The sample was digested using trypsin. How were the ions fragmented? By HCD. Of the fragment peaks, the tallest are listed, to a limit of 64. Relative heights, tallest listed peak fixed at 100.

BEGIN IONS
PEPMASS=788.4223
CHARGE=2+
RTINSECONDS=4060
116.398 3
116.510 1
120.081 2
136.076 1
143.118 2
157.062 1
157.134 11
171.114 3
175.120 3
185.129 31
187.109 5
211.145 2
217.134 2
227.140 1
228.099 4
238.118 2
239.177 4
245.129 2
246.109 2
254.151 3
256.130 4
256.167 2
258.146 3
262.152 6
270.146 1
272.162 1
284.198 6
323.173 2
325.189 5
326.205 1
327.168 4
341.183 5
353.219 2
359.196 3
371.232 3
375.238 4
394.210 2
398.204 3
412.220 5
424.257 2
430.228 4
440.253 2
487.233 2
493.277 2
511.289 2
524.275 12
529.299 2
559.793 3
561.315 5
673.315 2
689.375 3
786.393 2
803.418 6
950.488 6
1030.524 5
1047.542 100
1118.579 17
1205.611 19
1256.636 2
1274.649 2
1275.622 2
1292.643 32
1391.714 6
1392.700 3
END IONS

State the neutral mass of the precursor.
Mass (neutral) 1574.830 Da, computed as (m/z − 1.00728) × 2.

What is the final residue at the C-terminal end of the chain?
Residue: arginine (R).

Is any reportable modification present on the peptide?
None to report.

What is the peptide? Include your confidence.
LAVSSAPFNQWLSR
Match probability: 0.99

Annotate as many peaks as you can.
* 175.120 = y1
* 262.152 = y2
* 375.238 = y3
* 561.315 = y4
* 689.375 = y5
* 803.418 = y6
* 950.488 = y7
* 1047.542 = y8
* 524.275 = y8 2+
* 1118.579 = y9
* 559.793 = y9 2+
* 1205.611 = y10
* 1292.643 = y11
* 1391.714 = y12
* 185.129 = b2
* 284.198 = b3
* 371.232 = b4
* 529.299 = b6
* 786.393 = y6-NH3
* 1030.524 = y8-NH3
* 1275.622 = y11-NH3
* 353.219 = b4-H2O
* 440.253 = b5-H2O
* 511.289 = b6-H2O
* 157.134 = a2
* 143.118 = AV-CO internal
* 171.114 = AV internal
* 187.109 = VS internal
* 217.134 = PF-CO internal
* 228.099 = SSA-H2O internal
* 238.118 = SAP-H2O internal
* 245.129 = PF internal
* 246.109 = SSA internal
* 256.130 = SAP internal
* 258.146 = AVS internal
* 487.233 = PFNQ internal
* 673.315 = PFNQW internal
* 120.081 = immonium F

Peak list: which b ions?
b2, b3, b4 and b6.

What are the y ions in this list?
y1, y2, y3, y4, y5, y6, y7, y8, y9, y10, y11 and y12.

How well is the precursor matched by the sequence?
The m/z should be 788.4175 in theory, so the error is +6.0 ppm.

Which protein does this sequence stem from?
Large ribosomal subunit protein mL50 (MRPL13, Q02204), residues 107 to 120.